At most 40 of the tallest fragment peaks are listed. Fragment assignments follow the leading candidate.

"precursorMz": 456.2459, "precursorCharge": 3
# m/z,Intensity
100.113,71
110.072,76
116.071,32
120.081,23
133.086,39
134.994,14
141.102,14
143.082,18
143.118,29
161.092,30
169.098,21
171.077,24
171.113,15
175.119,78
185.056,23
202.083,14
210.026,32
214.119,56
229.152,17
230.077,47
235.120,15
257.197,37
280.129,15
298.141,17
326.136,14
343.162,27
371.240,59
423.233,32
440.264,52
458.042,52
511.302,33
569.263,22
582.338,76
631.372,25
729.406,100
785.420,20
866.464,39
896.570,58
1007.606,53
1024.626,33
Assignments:
175.119,y1+
440.264,y4+
511.302,y5+
582.338,y6+
729.406,y7+
866.464,y8+
423.233,y4-NH3+
171.077,b2-H2O+
161.092,a2+
110.072,Imm-H
120.081,Imm-F
Top candidate: TSAAGIHFAAPPAR
Confidence in the match: strong
Modifications: none
Formula: C61H95N19O17
Calculated mass: 1365.7153 Da
Precursor error: +0.4 ppm
Share of listed intensity explained: 39%
Bond coverage: 6 of 13
Neutral mass: 1365.716 Da
Peptide ends: one end was not made by the enzyme

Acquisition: Protease for the digest: trypsin. MS used: Q Exactive HF.